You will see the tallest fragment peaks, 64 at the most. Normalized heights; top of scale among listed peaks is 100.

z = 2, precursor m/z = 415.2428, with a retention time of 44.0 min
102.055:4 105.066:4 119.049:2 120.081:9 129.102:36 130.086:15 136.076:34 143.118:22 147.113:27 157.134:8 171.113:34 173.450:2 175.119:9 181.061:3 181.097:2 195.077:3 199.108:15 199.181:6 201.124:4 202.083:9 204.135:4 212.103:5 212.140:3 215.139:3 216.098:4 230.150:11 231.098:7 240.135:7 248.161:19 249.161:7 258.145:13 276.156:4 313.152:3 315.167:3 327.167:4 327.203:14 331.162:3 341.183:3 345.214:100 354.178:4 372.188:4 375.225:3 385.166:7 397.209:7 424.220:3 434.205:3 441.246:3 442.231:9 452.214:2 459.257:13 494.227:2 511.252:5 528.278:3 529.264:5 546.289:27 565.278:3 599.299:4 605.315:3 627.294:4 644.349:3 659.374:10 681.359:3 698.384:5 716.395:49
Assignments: 129.102 y1-H2O, 130.086 y1-NH3, 143.118 a2, 147.113 y1, 171.113 b2, 181.097 PT-H2O internal, 199.108 PT internal, 201.124 IS internal, 202.083 SN internal, 212.103 NP internal, 230.150 y2-H2O, 240.135 GIS-H2O internal, 248.161 y2, 258.145 GIS internal, 313.152 NPT internal, 315.167 ISN internal, 327.203 y3-H2O, 345.214 y3, 372.188 GISN internal, 441.246 y4-H2O, 442.231 y4-NH3, 459.257 y4, 528.278 y5-H2O, 529.264 y5-NH3, 546.289 y5, 659.374 y6, 698.384 y7-H2O, 716.395 y7
Best hit: IGISNPTK
P(correct): 0.99
PTMs: none; Molecular formula: C36H64N10O12; Intensity explained: 72%; Protein match: Autotransporter beta-domain protein (HMPREF0397_1283, D5RDJ8); Order not shown by the fragments: none

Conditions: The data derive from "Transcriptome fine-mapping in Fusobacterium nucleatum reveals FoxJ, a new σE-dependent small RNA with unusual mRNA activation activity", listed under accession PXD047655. The biological material was derived from Fusobacterium nucleatum subsp. nucleatum ATCC 23726. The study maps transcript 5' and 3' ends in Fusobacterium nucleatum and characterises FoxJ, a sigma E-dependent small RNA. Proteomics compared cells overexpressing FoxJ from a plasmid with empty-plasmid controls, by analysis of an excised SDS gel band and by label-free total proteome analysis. Recorded for this sample: strain: ATCC 23726; material: cells; genome: NZ_CP028109.1. Protease used: trypsin. Spectra from Orbitrap Fusion, fragmentation method HCD.